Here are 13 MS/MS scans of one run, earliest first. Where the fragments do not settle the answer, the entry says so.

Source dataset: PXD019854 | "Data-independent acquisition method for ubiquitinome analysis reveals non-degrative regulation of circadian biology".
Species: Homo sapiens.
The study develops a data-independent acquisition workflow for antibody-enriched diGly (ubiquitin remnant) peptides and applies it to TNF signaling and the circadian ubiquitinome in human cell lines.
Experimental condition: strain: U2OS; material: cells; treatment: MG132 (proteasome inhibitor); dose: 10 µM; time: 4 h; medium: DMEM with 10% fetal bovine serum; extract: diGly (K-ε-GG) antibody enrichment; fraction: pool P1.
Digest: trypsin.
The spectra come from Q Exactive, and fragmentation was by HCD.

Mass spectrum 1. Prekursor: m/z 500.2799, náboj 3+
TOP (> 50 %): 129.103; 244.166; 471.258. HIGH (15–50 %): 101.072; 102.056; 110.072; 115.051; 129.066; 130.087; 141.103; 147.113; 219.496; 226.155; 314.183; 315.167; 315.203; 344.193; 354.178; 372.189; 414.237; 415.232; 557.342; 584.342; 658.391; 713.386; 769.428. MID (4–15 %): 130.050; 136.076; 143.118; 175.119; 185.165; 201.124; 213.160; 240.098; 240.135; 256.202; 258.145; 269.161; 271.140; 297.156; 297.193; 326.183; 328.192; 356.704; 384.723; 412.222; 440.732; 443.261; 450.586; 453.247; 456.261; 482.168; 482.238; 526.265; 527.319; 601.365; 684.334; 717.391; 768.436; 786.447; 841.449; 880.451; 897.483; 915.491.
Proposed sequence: K(+114.04)EVIEQTK(+114.04)APK
Reliability: good
Ion assignments: 244.166 y2 | 471.258 b3 | 129.103 y1-H2O | 658.391 y5 | 102.056 immonium E | 315.203 y3 | 584.342 b4 | 372.189 b2 | 147.113 y1 | 557.342 y4 | 101.072 immonium Q | 226.155 y2-H2O | 415.232 internal-TK(+114.04)A | 713.386 b5 | 314.183 internal-K(+114.04)A | 130.087 y1-NH3 | 769.428 y6-NH3 | 344.193 a2 | 354.178 b2-H2O | 185.165 internal-VI-CO | 453.247 b3-H2O | 786.447 y6 | 443.261 a3 | 384.723 y6-H2O++ | 915.491 y7 | 768.436 y6-H2O | 897.483 y7-H2O | 213.160 internal-VI | 841.449 b6 | 297.193 y3-H2O | 412.222 b6-H2O++

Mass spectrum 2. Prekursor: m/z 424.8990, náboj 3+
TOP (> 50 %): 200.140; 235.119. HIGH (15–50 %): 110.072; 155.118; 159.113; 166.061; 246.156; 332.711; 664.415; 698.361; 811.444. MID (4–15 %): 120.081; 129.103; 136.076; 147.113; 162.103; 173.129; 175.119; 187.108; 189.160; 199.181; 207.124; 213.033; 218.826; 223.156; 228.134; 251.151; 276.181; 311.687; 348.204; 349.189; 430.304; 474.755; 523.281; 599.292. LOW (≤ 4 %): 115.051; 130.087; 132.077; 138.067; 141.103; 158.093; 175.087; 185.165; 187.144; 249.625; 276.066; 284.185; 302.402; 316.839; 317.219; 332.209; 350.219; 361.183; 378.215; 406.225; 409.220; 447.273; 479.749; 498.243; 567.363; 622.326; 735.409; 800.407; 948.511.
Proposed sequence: (+57.02)-GIPHLVTHDAR
Reliability: fair
Ion assignments: 200.140 a2 | 235.119 internal-PH | 246.156 y2 | 110.072 immonium H | 811.444 y7 | 698.361 y6 | 474.755 y8++ | 599.292 y5 | 251.151 internal-HL | 175.119 y1 | 349.189 y9+++ | 207.124 internal-PH-CO | 348.204 internal-IPH | 223.156 internal-HL-CO | 228.134 b2 | 523.281 y9++ | 361.183 y3 | 316.839 y8+++ | 498.243 y4 | 406.225 y7++ | 350.219 internal-HLV | 158.093 y1-NH3 | 249.625 y4++ | 948.511 y8 | 115.051 b1 | 447.273 internal-PHLV

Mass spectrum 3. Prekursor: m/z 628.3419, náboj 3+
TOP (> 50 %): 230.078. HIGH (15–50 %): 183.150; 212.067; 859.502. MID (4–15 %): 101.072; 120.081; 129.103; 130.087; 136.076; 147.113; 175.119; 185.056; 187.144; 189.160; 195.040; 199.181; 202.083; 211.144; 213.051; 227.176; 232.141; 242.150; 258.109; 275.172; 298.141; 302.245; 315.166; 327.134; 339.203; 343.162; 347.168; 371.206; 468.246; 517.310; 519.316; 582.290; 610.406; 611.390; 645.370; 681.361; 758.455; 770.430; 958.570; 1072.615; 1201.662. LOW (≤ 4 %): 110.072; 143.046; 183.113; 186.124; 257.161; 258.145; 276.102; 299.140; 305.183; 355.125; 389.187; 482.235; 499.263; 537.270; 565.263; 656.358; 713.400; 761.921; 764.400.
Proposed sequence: DNLPLQENVTIQK(+114.04)QK selected as M+1
Reliability: firm
Ion assignments: 230.078 b2 | 859.502 y6 | 183.150 internal-LP-CO | 212.067 b2-H2O | 213.051 b2-NH3 | 339.203 internal-PLQ | 202.083 a2 | 645.370 y4 | 517.310 y3 | 211.144 internal-LP | 770.430 y12++ | 129.103 y1-H2O | 758.455 y5 | 343.162 b3 | 101.072 immonium Q | 371.206 internal-QK(+114.04) | 147.113 y1 | 468.246 internal-PLQE | 1201.662 y9 | 582.290 internal-PLQEN | 242.150 internal-LQ | 681.361 b6 | 1072.615 y8 | 315.166 a3 | 130.087 y1-NH3 | 958.570 y7 | 258.109 internal-QE | 275.172 y2 | 656.358 y10-H2O++ | 258.145 y2-NH3 | 499.263 internal-QK(+114.04)Q | 257.161 y2-H2O | 761.921 y12-NH3++

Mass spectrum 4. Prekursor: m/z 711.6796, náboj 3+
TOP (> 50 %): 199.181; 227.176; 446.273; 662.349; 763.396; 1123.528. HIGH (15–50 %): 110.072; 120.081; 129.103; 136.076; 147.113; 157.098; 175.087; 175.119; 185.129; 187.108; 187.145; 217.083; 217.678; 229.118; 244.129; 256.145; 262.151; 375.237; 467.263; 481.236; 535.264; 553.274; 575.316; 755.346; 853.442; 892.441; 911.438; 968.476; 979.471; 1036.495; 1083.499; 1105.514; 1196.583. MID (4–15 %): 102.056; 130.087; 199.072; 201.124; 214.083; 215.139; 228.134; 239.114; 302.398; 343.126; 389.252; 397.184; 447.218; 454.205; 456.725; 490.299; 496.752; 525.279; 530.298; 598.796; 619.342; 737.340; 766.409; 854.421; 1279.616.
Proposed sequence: GTHTGVW(+15.99)VGVSGSETSEALSR
Reliability: good
Ion assignments: 763.396 y7 | 662.349 y6 | 1123.528 y11 | 446.273 y4 | 129.103 internal-GV-CO | 1036.495 y10 | 110.072 immonium H | 553.274 b6 | 911.438 b9 | 175.119 y1 | 575.316 y5 | 262.151 y2 | 755.346 b7 | 892.441 y8 | 535.264 b6-H2O | 979.471 y9 | 157.098 internal-GV | 217.083 internal-SE | 187.108 internal-VS | 481.236 y9-H2O++ | 375.237 y3 | 185.129 internal-AL | 1105.514 y11-H2O | 244.129 internal-GVS | 201.124 internal-LS | 525.279 a6 | 854.421 b8 | 199.072 internal-SE-H2O | 239.114 internal-TH | 102.056 immonium E | 447.218 b9-H2O++ | 496.752 b10-H2O++ | 1279.616 y13 | 397.184 b4 | 454.205 b5 | 737.340 b7-H2O

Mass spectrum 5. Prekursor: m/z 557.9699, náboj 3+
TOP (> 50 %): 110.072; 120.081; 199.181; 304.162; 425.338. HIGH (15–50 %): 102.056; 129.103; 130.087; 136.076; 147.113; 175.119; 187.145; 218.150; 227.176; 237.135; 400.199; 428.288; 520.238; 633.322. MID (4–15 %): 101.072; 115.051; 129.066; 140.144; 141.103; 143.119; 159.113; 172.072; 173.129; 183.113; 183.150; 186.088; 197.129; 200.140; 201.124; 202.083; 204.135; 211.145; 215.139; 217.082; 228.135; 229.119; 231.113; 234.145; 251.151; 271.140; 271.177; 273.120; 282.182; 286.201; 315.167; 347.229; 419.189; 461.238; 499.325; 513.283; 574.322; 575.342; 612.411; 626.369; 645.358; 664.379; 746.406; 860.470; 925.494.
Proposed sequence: QHATLLFNTALEQGK selected as M+1
Reliability: good
Ion assignments: 120.081 immonium F | 110.072 immonium H | 129.103 y1-H2O | 147.113 y1 | 130.087 y1-NH3 | 102.056 immonium E | 746.406 y7 | 574.322 y5 | 101.072 a1 | 315.167 y3-NH3 | 925.494 b8 | 204.135 y2 | 461.238 y4 | 645.358 y6 | 664.379 b6

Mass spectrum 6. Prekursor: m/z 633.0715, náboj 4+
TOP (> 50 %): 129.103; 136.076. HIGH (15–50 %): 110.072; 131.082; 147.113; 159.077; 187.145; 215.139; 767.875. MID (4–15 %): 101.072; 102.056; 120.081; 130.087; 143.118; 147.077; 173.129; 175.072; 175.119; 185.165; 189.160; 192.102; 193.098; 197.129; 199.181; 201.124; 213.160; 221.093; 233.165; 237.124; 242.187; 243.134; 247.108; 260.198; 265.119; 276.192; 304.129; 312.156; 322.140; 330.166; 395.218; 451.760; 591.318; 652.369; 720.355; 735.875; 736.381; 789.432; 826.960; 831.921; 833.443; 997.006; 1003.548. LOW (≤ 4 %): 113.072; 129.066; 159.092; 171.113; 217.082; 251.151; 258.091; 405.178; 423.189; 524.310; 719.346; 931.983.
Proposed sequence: TGYTLESLKPC(+57.02)LM(+15.99)DLHQTYLK selected as M+2
Reliability: firm
Ion assignments: 136.076 immonium Y | 129.103 y1-H2O | 187.145 internal-TL-CO | 215.139 internal-TL | 159.077 b2 | 110.072 immonium H | 147.113 y1 | 131.082 a2 | 767.875 y12++ | 130.087 y1-NH3 | 322.140 b3 | 237.124 internal-YT-CO | 193.098 internal-GY-CO | 243.134 internal-LE | 265.119 internal-YT | 201.124 internal-SL | 101.072 immonium Q | 451.760 y7++ | 736.381 y12-CH4SO++ iso1 | 304.129 b3-H2O | 312.156 internal-LES-H2O | 260.198 y2 | 247.108 internal-YT-H2O | 242.187 y2-H2O | 197.129 internal-TL-H2O | 789.432 y6 | 735.875 y12-CH4SO++ | 173.129 internal-SL-CO | 395.218 y6++ | 652.369 y5 | 831.921 y13++ | 330.166 internal-LES | 221.093 internal-GY | 102.056 immonium E | 258.091 internal-PC(+57.02) | 719.346 y11++ | 251.151 internal-LH | 405.178 b4-H2O | 524.310 y4 | 217.082 internal-ES | 931.983 y15++ | 423.189 b4

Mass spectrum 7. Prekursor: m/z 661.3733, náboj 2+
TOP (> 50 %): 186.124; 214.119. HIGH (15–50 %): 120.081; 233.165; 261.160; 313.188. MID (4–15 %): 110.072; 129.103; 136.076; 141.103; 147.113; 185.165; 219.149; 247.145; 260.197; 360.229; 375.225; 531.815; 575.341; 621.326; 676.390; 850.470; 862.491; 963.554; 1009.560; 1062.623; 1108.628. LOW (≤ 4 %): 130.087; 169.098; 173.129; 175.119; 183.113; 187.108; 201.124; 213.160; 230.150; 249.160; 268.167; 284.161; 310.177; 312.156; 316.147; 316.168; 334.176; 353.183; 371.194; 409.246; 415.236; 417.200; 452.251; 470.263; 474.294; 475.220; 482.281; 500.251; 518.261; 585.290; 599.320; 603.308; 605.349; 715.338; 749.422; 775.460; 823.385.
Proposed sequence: (+57.02)-GVVFSVTTVDLK
Reliability: fair
Ion assignments: 186.124 a2 | 214.119 b2 | 120.081 immonium F | 313.188 b3 | 1009.560 y9 | 862.491 y8 | 1108.628 y10 | 260.197 y2 | 375.225 y3 | 129.103 y1-H2O | 147.113 y1 | 676.390 y6 | 219.149 internal-VF-CO | 575.341 y5 | 247.145 internal-VF | 130.087 y1-NH3 | 775.460 y7 | 474.294 y4 | 316.168 internal-VFS-H2O | 417.200 internal-TTVD | 201.124 internal-VT | 334.176 internal-VFS | 187.108 internal-SV | 173.129 internal-VT-CO | 183.113 internal-VT-H2O | 169.098 internal-SV-H2O

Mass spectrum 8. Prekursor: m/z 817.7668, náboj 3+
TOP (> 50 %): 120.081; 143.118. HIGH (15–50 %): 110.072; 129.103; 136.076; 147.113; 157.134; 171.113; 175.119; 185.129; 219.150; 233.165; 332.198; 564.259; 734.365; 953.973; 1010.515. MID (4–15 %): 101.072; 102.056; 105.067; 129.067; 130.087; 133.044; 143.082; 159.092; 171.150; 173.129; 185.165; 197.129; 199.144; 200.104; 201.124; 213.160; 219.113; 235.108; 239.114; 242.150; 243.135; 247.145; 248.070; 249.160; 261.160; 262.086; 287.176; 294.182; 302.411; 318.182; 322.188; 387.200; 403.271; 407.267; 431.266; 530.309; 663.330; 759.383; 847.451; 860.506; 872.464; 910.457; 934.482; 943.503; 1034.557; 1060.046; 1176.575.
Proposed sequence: LAFVLSSNSLK(+114.04)HC(+57.02)TELELFK selected as M+1
Reliability: good
Ion assignments: 120.081 immonium F | 110.072 immonium H | 332.198 b3 | 185.129 b2 | 157.134 a2 | 1010.515 y16++ | 129.103 y1-H2O | 953.973 y15++ | 147.113 y1 | 294.182 y2 | 130.087 y1-NH3 | 318.182 internal-AFV | 431.266 b4 | 910.457 y14++ | 403.271 a4 | 1060.046 y17++ | 1176.575 y9 | 407.267 y3 | 102.056 immonium E | 133.044 immonium C(cam)

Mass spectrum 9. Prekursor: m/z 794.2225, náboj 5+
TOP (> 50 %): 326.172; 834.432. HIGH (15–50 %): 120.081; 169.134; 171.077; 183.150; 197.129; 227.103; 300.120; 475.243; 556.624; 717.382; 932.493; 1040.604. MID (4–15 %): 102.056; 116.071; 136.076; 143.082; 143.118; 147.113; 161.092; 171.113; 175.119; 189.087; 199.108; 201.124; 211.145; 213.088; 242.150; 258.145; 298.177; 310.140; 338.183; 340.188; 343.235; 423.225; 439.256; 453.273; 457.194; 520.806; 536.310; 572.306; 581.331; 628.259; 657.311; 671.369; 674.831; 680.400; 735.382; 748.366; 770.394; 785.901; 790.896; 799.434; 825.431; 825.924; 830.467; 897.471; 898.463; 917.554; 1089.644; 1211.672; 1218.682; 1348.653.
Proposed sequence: STEPELIQVK(+114.04)SELPLDPLPVPTEEGNPLLK(+114.04)HYR
Reliability: speculative
Ion assignments: 834.432 y13++ | 326.172 internal-PLD | 169.134 internal-PV-CO | 556.624 y13+++ | 932.493 y15++ | 171.077 b2-H2O | 197.129 internal-PV | 183.150 internal-LP-CO | 1040.604 y7 | 300.120 b3-H2O | 475.243 y3 | 227.103 internal-EP | 717.382 y4 | 340.188 internal-PEL | 211.145 internal-LP | 171.113 internal-PT-CO | 189.087 b2 | 199.108 internal-PT | 175.119 y1 | 136.076 immonium Y | 102.056 immonium E | 785.901 y12++ | 338.183 y2 | 825.924 y13-NH3++ | 520.806 y7++ | 830.467 y5 | 657.311 b6 | 423.225 internal-PLDP | 770.394 b7 | 242.150 internal-IQ | 735.382 y11++ | 536.310 internal-PLDPL | 628.259 internal-PTEEGN | 572.306 internal-K(+114.04)SEL | 298.177 internal-VPT | 825.431 y13-H2O++ | 161.092 a2 | 457.194 internal-TEPE | 439.256 internal-LPLD | 680.400 internal-PELIQV | 581.331 internal-PELIQ | 453.273 internal-PELI | 213.088 internal-DP | 898.463 b8 | 1211.672 y9

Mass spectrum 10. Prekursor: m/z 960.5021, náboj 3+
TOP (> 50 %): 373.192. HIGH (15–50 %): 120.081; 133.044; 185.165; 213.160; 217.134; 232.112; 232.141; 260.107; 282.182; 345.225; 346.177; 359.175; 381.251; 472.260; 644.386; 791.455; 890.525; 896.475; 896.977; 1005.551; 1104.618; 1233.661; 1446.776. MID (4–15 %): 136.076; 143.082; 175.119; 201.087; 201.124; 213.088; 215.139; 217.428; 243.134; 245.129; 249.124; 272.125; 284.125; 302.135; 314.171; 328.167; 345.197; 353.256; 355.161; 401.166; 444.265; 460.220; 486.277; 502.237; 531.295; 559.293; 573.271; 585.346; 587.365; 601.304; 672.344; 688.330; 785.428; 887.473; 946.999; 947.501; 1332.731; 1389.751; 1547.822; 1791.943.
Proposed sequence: IVC(+57.02)VIEAAETPFTGGVEVDVFGK(+114.04)LGR selected as M+2
Reliability: firm
Ion assignments: 373.192 b3 | 260.107 internal-VC(+57.02) | 185.165 a2 | 133.044 immonium C(cam) | 1005.551 y8 | 213.160 b2 | 232.112 internal-VC(+57.02)-CO | 472.260 b4 | 791.455 y6 | 644.386 y5 | 896.977 y16++ iso1 | 1233.661 y10 | 896.475 y16++ | 217.134 internal-PF-CO | 890.525 y7 | 1104.618 y9 | 345.225 y3 | 232.141 y2 | 1446.776 y13 | 359.175 internal-VC(+57.02)V | 346.177 internal-TPF | 120.081 immonium F | 201.087 internal-EA | 245.129 internal-PF | 328.167 internal-TPF-H2O | 947.501 y17++ iso1 | 1791.943 y16 | 314.171 internal-IEA | 1547.822 y14 | 175.119 y1 | 502.237 internal-C(+57.02)VIE | 243.134 internal-IE | 946.999 y17++ | 444.265 a4 | 585.346 b5 | 1389.751 y12 | 887.473 y16-H2O++ | 302.135 internal-AET | 143.082 internal-AA | 1332.731 y11 | 345.197 a3 | 272.125 internal-EAA | 284.125 internal-AET-H2O | 215.139 internal-IE-CO | 559.293 internal-PFTGGV | 587.365 y4 | 460.220 internal-PFTGG | 401.166 internal-EAAE | 785.428 b7 | 249.124 internal-FT

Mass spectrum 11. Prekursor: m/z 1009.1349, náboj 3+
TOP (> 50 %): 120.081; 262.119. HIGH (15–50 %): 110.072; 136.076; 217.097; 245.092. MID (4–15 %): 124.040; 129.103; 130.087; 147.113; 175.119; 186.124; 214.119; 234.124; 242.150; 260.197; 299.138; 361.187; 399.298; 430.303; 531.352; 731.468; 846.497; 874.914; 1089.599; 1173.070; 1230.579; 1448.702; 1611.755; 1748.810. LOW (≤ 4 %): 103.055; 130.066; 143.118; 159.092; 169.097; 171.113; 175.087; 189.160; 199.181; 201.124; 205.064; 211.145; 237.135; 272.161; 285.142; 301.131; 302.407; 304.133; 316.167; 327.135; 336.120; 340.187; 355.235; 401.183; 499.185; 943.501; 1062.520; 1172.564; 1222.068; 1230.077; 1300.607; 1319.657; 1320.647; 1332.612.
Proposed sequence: FNVGM(+15.99)N(+0.98)GYYIVHYEDDGWDSLTGLLK selected as M+2
Reliability: good
Ion assignments: 262.119 b2 | 120.081 immonium F | 245.092 b2-NH3 | 110.072 immonium H | 136.076 immonium Y | 260.197 y2 | 147.113 y1 | 186.124 internal-NV-CO | 129.103 y1-H2O | 430.303 y4 | 234.124 a2 | 731.468 y7 | 531.352 y5 | 1230.579 y21++ iso1 | 361.187 b3 | 1089.599 y10 | 846.497 y8 | 130.087 y1-NH3 | 874.914 y15++ | 1611.755 y14 | 214.119 internal-NV | 299.138 internal-YY-CO | 1173.070 y20++ iso1 | 1448.702 y13 | 1748.810 y15 | 1230.077 y21++ | 143.118 internal-GL-CO | 205.064 internal-GM(+15.99) | 159.092 immonium W | 401.183 b4-NH3 | 499.185 internal-N(+0.98)GYY | 272.161 internal-LTG | 237.135 internal-VH | 1319.657 y12 | 304.133 internal-VGM(+15.99) | 336.120 internal-N(+0.98)GY | 171.113 internal-GL | 301.131 internal-HY | 327.135 internal-YY | 201.124 internal-SL | 1062.520 y18++ | 1172.564 y20++

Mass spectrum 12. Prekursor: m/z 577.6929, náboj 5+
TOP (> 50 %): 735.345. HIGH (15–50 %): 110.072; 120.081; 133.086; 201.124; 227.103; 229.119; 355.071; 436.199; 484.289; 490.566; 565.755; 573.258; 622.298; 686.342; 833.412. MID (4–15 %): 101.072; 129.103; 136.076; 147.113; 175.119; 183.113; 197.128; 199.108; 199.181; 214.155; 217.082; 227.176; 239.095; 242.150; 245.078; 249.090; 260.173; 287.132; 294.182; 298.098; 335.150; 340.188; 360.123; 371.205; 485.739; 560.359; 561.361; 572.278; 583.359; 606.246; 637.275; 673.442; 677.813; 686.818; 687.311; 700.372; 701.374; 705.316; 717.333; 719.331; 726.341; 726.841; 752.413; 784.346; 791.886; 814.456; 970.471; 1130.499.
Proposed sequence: LDETM(+15.99)LVK(+114.04)QLLPEIC(+57.02)HFLHTC(+57.02)R selected as M+1
Reliability: firm
Ion assignments: 735.345 y11++ | 490.566 y11+++ | 201.124 a2 | 227.103 internal-PE | 229.119 b2 | 573.258 y4 | 120.081 immonium F | 622.298 y9++ | 686.342 y5 | 436.199 y3 | 110.072 immonium H | 833.412 y6 | 484.289 internal-K(+114.04)QL | 565.755 y8++ | 371.205 internal-K(+114.04)Q | 101.072 immonium Q | 970.471 y7 | 340.188 internal-LPE | 175.119 y1 | 606.246 b5 | 199.108 internal-PE-CO | 686.818 y10++ | 485.739 y7++ | 199.181 internal-LL-CO | 1130.499 y8 | 791.886 y12++ | 726.841 y11-H2O++ iso1 | 242.150 internal-QL | 677.813 y10-H2O++ | 719.331 b6 | 245.078 internal-DE | 637.275 internal-PEIC(+57.02)H | 784.346 internal-PEIC(+57.02)HF | 726.341 y11-H2O++ | 335.150 y2 | 298.098 internal-C(+57.02)H | 217.082 internal-DE-CO | 227.176 internal-LL | 583.359 internal-LVK(+114.04)Q | 249.090 internal-TM(+15.99) | 214.155 internal-QL-CO | 287.132 y4++

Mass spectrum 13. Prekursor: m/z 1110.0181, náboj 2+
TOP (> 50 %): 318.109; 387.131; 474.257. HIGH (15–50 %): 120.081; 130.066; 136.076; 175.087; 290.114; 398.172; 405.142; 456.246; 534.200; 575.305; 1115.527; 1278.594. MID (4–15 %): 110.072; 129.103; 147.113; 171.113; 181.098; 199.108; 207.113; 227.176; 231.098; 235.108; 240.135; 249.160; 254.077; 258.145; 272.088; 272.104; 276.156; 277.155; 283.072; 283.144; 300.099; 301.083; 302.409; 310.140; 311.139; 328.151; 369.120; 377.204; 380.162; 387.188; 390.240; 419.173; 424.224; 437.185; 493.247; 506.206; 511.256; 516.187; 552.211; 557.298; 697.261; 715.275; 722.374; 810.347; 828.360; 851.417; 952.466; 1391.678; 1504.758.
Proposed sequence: DW(+15.99)SFYLLYYTEFTPTEK
Reliability: fair
Ion assignments: 474.257 y4 | 387.131 b3-H2O | 318.109 b2 | 136.076 immonium Y | 120.081 immonium F | 534.200 b4-H2O | 575.305 y5 | 290.114 a2 | 456.246 y4-H2O | 405.142 b3 | 1278.594 y10 | 1115.527 y9 | 398.172 internal-SFY | 952.466 y8 | 722.374 y6 | 235.108 internal-SF | 277.155 internal-YL | 380.162 internal-SFY-H2O | 810.347 b6-H2O | 276.156 y2 | 311.139 internal-FY | 1391.678 y11 | 129.103 y1-H2O | 697.261 b5-H2O | 147.113 y1 | 377.204 y3 | 258.145 y2-H2O | 310.140 internal-PTE-H2O | 199.108 internal-TP | 851.417 y7 | 300.099 b2-H2O | 419.173 internal-W(+15.99)SF-H2O | 328.151 internal-PTE | 249.160 internal-YL-CO | 511.256 internal-SFYL | 171.113 internal-TP-CO | 715.275 b5 | 207.113 internal-SF-CO | 283.144 internal-FY-CO | 181.098 internal-TP-H2O | 557.298 y5-H2O | 424.224 internal-FYL | 231.098 internal-TE | 1504.758 y12 | 227.176 internal-LL | 390.240 internal-YLL | 437.185 internal-W(+15.99)SF | 552.211 b4 | 828.360 b6